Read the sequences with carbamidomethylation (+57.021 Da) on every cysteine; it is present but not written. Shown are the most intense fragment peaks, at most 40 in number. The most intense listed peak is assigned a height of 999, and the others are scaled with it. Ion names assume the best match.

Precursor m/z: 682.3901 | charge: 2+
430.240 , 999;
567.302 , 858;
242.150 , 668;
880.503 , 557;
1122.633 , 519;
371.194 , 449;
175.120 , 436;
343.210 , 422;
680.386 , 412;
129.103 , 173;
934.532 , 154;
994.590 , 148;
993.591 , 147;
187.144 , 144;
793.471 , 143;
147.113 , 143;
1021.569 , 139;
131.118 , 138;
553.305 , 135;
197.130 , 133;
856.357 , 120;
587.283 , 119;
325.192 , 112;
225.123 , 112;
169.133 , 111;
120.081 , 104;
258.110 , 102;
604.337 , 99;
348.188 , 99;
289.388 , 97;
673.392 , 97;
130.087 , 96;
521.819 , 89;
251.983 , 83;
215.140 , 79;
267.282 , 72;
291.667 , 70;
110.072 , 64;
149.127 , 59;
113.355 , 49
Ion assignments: 175.120 -> y1+, 343.210 -> y3+, 430.240 -> y4+, 567.302 -> y5+, 680.386 -> y6+, 793.471 -> y7+, 880.503 -> y8+, 993.591 -> y9+, 1122.633 -> y10+, 242.150 -> b2+, 371.194 -> b3+, 934.532 -> b8+, 1021.569 -> b9+, 225.123 -> b2-NH3+, 553.305 -> b5-H2O+, 673.392 -> prec-H2O++, 258.110 -> internal-QE, 110.072 -> immonium H, 994.590 -> y9+ isotope
Sequence: LQELSLLHSPAR, probability 0.99
Modified residues: none; Molecular formula: C60H102N18O18; Theoretical neutral mass: 1362.7619 Da; Matched intensity: 75%; Backbone bonds with an ion: 9 of 11; Taxon: Homo sapiens; Precursor neutral mass: 1362.766 Da

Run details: Sample origin: Homo sapiens. Ions fragmented via HCD.